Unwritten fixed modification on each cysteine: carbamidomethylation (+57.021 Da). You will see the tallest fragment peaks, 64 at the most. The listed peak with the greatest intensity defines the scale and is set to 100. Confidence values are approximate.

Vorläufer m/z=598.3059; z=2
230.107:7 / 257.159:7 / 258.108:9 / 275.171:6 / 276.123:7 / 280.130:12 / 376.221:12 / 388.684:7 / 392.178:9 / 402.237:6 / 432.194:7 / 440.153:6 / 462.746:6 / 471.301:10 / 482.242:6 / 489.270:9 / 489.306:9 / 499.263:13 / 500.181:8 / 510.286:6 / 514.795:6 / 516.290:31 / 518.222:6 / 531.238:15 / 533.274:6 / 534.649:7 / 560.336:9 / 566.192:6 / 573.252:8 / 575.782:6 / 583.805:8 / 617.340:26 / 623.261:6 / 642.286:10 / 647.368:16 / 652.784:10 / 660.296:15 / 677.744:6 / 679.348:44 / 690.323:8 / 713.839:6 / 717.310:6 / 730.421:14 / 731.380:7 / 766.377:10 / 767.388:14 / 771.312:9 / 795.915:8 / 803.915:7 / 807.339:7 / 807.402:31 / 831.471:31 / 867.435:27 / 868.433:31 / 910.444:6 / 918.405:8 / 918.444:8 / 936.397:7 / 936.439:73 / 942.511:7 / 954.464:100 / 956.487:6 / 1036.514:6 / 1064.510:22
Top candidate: LQSTSYNLNR
Probability: 0.99
Mods: none
Precursor mass error: -1.7 ppm
Explained intensity: 37%
Backbone bonds with an ion: 5 of 9
Protein: ATP-binding cassette transporter abc4 (abc4, Q9P7V2)
Protein positions: 1109-1118
Organism: Schizosaccharomyces pombe
Neutral mass: 1194.597 Da
Residues whose order the peaks leave open: L1-Q2, N7-R10
Identified fragments:
ion	m/z
y_4+	516.29
y_5+ +Y	679.35
y_6+ +S	766.38
y_7+ +T	867.44
y_8+ +S	954.46
y_4-NH3+	499.26
y_8-H2O+	936.44
y_9-H2O+	1064.51

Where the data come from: The sample is from Schizosaccharomyces pombe 927. Conditions of this sample: material: mitochondria; extract: anti-cMyc immunoprecipitate. Cleaved with trypsin. Acquisition was done on timsTOF Pro.